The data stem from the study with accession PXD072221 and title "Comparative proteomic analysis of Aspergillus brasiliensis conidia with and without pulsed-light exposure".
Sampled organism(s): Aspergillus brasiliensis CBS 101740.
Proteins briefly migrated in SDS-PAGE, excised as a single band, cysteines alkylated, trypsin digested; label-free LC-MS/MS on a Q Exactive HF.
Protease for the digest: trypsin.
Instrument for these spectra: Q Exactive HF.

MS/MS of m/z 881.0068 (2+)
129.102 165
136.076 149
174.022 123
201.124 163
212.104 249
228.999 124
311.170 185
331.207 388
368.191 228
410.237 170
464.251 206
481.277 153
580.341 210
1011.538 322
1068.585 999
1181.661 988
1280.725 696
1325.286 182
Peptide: IGPNVVIGPNVVVGDGVR (low, 60%)
Precursor neutral mass: 1759.999 Da
Assignments:
212.10	int PN
311.17	int PNV
331.21	y3
368.19	int GPNV
410.24	int PNVV
464.25	b5-NH3
481.28	b5
580.34	b6
1068.59	y11
1181.66	y12
1280.73	y13